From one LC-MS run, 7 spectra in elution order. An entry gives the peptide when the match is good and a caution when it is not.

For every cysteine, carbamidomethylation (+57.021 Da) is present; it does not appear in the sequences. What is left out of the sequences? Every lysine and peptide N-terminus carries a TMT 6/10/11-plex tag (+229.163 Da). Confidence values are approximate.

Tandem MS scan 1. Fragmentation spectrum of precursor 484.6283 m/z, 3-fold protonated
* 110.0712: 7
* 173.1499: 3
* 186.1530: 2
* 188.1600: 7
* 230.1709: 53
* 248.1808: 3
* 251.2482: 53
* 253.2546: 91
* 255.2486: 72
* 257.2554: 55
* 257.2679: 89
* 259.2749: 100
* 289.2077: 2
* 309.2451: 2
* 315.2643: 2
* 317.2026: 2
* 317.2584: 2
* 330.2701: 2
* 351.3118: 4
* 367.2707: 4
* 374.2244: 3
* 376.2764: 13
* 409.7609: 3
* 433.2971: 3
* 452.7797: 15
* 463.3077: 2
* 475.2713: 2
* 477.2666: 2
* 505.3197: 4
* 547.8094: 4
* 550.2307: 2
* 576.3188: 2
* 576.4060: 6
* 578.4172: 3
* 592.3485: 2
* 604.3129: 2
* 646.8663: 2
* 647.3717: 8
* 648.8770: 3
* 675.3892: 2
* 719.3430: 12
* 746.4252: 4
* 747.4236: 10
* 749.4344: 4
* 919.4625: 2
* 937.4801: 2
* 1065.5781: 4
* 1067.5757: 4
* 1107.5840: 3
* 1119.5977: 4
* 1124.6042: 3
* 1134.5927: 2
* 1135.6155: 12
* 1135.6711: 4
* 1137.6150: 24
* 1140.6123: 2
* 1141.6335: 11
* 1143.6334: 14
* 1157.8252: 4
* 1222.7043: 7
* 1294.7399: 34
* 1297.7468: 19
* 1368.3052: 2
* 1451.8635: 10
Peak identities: 376.28 is y1 +K | 367.27 is y2(2+) +K | 1135.67 is y6 | 317.20 is b1 +S | 374.22 is b2 +G | 475.27 is b3 +T | 604.31 is b4 +E | 719.34 is b5 +D | 289.21 is a1 | 576.32 is a4 | 1451.86 is parent | 230.17 is cleaved tag
Sequence: SGTEDKK
Conf.: fairly high, 90%
Backbone bonds with an ion: 6 of 6; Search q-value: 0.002

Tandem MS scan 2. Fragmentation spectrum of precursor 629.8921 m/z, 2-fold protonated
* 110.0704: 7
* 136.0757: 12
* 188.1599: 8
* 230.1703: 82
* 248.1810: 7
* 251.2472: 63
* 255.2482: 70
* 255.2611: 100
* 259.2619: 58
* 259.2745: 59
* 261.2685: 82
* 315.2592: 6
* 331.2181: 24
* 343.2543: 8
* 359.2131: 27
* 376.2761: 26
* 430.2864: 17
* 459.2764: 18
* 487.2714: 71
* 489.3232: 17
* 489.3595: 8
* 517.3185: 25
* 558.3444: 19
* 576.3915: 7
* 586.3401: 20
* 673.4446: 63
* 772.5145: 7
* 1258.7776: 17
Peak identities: 376.28 is y1 +K | 489.36 is y2 +L | 576.39 is y3 +S | 673.44 is y4 +P | 772.51 is y5 +V | 359.21 is b1 +E | 487.27 is b2 +Q | 586.34 is b3 +V | 331.22 is a1 | 459.28 is a2 | 558.34 is a3 | 1258.78 is parent | 230.17 is cleaved tag
Sequence: EQVPSLK
Conf.: fairly high, 95%
Backbone bonds with an ion: 6 of 6; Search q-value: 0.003

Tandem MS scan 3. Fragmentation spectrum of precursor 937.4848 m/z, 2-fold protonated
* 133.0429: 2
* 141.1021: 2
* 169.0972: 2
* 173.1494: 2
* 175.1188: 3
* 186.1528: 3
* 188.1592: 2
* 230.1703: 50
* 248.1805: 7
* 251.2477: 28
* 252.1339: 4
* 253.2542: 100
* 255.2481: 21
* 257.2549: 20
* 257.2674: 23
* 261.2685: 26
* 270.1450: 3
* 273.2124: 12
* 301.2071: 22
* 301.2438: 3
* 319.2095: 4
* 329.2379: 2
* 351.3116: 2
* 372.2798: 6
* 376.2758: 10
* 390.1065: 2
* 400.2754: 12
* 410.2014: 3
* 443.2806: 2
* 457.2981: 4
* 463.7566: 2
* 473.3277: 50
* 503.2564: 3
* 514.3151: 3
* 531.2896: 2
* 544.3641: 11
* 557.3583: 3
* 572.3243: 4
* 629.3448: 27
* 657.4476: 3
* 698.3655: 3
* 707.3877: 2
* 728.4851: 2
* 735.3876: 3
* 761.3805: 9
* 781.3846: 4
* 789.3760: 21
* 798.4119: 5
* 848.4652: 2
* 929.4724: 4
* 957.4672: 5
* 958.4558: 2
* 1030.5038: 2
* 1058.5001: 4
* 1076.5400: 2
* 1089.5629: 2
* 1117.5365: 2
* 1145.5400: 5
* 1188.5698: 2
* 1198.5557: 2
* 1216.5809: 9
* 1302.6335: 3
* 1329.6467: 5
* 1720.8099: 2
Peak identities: 175.12 is y1 +R | 503.26 is y5 | 798.41 is y8 +PPT | 1302.63 is y12 | 329.24 is b1 +V | 443.28 is b2 +N | 572.32 is b3 +E | 735.39 is b4 +Y | 848.47 is b5 +L | 781.38 is y8-NH3 | 301.24 is a1 | 707.39 is a4 | 230.17 is cleaved tag
Sequence: VNEYLNNPPTPGSSR
Conf.: fairly high, 90%
Backbone bonds with an ion: 8 of 14; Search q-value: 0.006
Likely co-fragmented peptide: AVGGDCPATSALAPK (2+), giving 376.28 is y1 | 400.28 is b2 | 457.30 is b3 | 473.33 is y2 | 514.32 is b4 | 544.36 is y3 | 629.34 is b5 | 657.45 is y4 | 728.49 is y5 | 789.38 is b6 | 957.47 is b8 | 1145.54 is b10 | 1216.58 is b11

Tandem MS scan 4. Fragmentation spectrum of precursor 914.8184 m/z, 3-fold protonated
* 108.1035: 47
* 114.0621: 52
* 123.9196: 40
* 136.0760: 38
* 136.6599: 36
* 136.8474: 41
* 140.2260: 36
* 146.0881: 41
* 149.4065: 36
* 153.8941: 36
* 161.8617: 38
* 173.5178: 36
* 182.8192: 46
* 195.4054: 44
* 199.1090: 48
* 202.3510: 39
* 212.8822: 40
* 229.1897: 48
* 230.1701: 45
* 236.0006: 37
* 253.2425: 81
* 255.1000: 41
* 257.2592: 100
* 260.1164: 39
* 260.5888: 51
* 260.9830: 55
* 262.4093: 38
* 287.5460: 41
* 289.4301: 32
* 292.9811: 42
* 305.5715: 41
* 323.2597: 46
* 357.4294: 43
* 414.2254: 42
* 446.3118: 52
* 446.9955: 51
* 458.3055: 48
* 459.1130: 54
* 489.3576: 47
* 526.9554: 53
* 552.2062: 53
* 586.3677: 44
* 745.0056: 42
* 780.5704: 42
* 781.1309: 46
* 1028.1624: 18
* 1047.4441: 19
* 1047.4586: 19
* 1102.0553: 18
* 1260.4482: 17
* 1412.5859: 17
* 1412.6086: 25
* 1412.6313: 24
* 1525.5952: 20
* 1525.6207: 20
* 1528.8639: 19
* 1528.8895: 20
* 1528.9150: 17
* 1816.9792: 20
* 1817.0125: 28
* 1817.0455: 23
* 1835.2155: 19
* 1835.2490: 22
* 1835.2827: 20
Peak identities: nothing assigned
Sequence: not identified

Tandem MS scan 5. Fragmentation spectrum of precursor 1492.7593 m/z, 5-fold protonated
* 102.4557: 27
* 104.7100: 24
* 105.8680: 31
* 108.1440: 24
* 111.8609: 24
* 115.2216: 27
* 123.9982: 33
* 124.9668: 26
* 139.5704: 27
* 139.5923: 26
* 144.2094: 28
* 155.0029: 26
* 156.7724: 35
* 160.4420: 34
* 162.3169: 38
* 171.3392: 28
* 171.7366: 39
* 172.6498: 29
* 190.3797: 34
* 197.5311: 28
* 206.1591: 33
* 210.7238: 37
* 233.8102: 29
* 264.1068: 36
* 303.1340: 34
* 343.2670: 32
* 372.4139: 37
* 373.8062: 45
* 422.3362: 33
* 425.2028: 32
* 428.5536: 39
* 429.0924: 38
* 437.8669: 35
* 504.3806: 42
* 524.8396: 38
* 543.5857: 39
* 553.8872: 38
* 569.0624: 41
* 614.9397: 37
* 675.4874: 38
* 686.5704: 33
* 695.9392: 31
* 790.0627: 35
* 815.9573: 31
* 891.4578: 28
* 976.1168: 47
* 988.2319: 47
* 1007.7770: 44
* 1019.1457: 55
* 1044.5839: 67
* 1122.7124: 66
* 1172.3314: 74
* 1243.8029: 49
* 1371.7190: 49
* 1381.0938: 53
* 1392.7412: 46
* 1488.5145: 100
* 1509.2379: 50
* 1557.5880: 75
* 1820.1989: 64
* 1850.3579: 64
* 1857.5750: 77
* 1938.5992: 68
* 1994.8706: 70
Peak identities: nothing assigned
Sequence: no reliable match

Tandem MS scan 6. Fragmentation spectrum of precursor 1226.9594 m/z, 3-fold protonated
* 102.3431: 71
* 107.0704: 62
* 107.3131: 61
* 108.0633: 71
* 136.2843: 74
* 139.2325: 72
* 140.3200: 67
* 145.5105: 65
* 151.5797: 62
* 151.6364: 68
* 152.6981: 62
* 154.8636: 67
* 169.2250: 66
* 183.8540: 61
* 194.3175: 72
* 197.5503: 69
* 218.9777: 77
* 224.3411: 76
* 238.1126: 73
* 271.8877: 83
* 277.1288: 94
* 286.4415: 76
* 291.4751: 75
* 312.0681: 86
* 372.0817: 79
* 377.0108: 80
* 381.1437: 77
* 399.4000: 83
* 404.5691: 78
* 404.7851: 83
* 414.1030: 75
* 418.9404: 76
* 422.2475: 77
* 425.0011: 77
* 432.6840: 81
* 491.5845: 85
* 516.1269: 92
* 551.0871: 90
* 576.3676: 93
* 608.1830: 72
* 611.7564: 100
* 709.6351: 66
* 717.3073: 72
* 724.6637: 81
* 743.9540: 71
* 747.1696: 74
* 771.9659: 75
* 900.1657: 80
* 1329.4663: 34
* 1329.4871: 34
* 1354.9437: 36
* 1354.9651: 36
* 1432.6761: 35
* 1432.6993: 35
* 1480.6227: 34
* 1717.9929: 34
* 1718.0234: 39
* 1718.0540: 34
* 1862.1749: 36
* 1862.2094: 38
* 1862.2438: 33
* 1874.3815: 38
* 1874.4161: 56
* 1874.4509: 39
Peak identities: nothing assigned
Sequence: no peptide assigned

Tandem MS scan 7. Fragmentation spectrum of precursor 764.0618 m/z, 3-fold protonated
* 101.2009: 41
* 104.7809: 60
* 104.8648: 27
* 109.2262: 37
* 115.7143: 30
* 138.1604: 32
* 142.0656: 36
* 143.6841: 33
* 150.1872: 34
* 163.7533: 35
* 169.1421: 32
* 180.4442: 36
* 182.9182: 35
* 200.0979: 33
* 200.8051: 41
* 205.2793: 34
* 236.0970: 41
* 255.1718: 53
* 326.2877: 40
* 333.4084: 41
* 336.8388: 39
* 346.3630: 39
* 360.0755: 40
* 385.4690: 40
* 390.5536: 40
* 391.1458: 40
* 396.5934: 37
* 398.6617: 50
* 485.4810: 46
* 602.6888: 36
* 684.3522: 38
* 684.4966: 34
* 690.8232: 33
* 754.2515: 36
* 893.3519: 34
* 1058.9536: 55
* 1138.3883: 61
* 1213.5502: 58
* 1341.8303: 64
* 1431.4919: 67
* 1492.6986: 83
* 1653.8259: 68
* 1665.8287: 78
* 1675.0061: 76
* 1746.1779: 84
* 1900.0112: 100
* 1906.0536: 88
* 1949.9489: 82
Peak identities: nothing assigned
Sequence: unknown

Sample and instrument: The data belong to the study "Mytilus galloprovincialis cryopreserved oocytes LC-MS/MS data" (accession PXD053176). This sample is of Mytilus galloprovincialis origin. Conditions of this sample: material: oocytes; multiplexed conditions: seawater control, DMSO 1.5 M, ethylene glycol 1.5 M, each cryoprotectant with flash freezing or monitored slow freezing; fraction: 4. Proteolysis: trypsin. Spectra from LTQ Orbitrap Elite.